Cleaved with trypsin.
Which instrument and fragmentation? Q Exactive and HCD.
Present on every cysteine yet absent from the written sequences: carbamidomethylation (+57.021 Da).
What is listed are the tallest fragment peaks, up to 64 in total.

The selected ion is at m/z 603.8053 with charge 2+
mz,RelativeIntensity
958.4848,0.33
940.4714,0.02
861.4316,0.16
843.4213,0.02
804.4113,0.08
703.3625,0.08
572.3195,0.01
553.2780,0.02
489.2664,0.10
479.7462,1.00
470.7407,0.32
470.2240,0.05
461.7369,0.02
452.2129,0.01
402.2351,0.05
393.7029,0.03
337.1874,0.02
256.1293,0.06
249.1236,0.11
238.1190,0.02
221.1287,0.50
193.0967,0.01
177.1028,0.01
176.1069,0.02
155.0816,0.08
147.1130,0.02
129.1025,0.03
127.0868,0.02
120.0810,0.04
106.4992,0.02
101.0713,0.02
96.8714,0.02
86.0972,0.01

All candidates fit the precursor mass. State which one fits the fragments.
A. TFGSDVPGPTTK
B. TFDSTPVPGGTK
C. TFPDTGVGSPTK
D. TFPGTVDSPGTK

Best fit: D
Counting the matched b and y ions gives 5 for A, 5 for B, 7 for C and 10 for D.

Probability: 99%
Explained peaks: 479.7462 -> y10++; 221.1287 -> a2; 958.4848 -> y10; 470.7407 -> y10-H2O++; 861.4316 -> y9; 249.1236 -> b2; 489.2664 -> y5; 155.0816 -> PG internal; 703.3625 -> y7; 804.4113 -> y8; 256.1293 -> PGT internal; 402.2351 -> y4; 470.2240 -> PGTVD internal; 120.0810 -> immonium F; 393.7029 -> y8-H2O++; 129.1025 -> y1-H2O; 147.1130 -> y1; 940.4714 -> y10-H2O; 238.1190 -> PGT-H2O internal; 553.2780 -> y11++; 843.4213 -> y9-H2O; 127.0868 -> PG-CO internal